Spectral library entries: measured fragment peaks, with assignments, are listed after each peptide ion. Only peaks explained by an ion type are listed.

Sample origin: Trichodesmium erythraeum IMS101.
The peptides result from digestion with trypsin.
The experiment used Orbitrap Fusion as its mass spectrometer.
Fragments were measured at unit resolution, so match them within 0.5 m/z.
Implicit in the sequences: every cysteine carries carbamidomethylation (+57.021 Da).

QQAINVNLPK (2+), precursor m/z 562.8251
129.2 116 y1-H2O
147.1 187 y1
226.2 242 y2-H2O
240.1 166 b2-NH3
244.2 999 y2
311.1 217 b3-NH3
328.1 155 b3
471.2 107 y4
537.2 167 b5-H2O
553.7 92 parent-H2O^2
570.3 73 y5
684.3 183 y6
750.4 353 b7-H2O
797.4 87 y7
863.4 84 b8-H2O
864.5 94 b8-NH3
868.6 97 y8
881.4 73 b8
978.4 72 b9
Assignment confidence: 0.99

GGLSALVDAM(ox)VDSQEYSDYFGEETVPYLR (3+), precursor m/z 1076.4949
136.1 148 Imm-Y
175.1 76 y1
228.1 36 b3
271.2 39 y2-NH3
288.2 32 y2
368.1 58 b5-H2O
386.2 42 b5
471.3 72 a6
481.3 46 b6-H2O
499.3 76 b6
531.3 104 y4-NH3
548.3 999 y4
549.3 295 y4 13C
598.3 63 b7
599.3 33 b7 13C
647.3 79 y5
713.4 36 b8
748.5 139 y6
749.3 68 y6 13C
784.3 34 b9
877.4 118 y7
878.4 76 y7 13C
931.4 30 b10
1006.4 58 y8
1063.5 291 y9
1064.5 194 y9 13C
1210.6 142 y10
1211.6 113 y10 13C
1373.7 47 y11
1489.6 36 b15
Assignment confidence: 0.99

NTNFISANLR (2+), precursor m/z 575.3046
175.1 297 y1
188.1 171 a2
199.0 142 b2-NH3
216.1 320 b2
302.1 111 a3
330.1 169 b3
402.2 140 y3
460.2 167 b4-NH3
477.2 142 b4
560.3 999 y5
561.3 486 y5 13C
673.4 502 y6
674.3 279 y6 13C
820.4 494 y7
821.4 188 y7 13C
934.4 383 y8
Assignment confidence: 0.99

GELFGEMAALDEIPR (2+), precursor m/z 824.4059
159.0 195 a2
175.1 119 y1
187.0 412 b2
255.1 156 y2-NH3
272.1 429 y2 or a3
300.1 224 b3
385.2 269 y3
419.2 185 a4
514.3 533 y4
515.3 149 y4 13C
629.3 305 y5
633.3 125 b6
742.4 267 y6
743.4 158 y6 13C
813.3 576 y7
814.5 161 y7 13C
884.5 613 y8
885.4 291 y8 13C
1015.5 771 y9
1016.5 268 y9 13C
1144.5 240 y10
1201.6 999 y11
1202.5 423 y11 13C
1348.6 231 y12
1349.5 232 y12 13C
Assignment confidence: 0.99